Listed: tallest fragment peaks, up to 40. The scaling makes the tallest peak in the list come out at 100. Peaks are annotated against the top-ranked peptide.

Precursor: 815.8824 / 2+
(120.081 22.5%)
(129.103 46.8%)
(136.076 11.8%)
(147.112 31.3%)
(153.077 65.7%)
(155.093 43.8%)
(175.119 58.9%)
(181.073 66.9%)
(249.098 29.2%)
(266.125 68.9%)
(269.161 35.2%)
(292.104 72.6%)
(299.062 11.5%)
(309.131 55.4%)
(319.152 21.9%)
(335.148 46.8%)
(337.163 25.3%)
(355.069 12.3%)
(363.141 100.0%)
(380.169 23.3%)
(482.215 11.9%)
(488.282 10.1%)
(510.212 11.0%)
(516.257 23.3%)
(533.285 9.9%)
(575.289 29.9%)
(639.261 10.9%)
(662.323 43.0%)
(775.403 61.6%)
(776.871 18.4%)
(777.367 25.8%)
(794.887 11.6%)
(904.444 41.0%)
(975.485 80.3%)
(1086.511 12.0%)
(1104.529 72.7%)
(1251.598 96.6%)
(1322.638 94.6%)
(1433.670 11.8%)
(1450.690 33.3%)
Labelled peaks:
y1 +R	175.119
y5	575.289
y6 +S	662.323
y7 +L	775.403
y8 +E	904.444
y9 +A	975.485
y10 +E	1104.529
y11 +F	1251.598
y12 +A	1322.638
y13 +Q	1450.690
b1 +(carb)-H	181.073
b2 +Q	309.131
b3 +A	380.169
y10-H2O	1086.511
y13-NH3	1433.670
b2-NH3	292.104
b3-NH3	363.141
b4-NH3	510.212
a1	153.077
F immonium	120.081
Peptide matches:
- (carb)-HQAFEAELSANQSR	near certain, 99%
PTMs: carbamylation on the N-terminus; Precursor mass error: +0.4 ppm; Backbone bonds with an ion: 10 of 13; Species: Homo sapiens; Precursor neutral mass: 1629.750 Da

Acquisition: The specimen is from Homo sapiens. Sample details: material: lung tissue; clinical group: adjacent non-tumor lung; method: label-free LC-MS/MS, Q Exactive, basic reversed-phase fractionation; fraction: bRPLC fraction 05. enzyme=trypsin. Peptides were fragmented with HCD.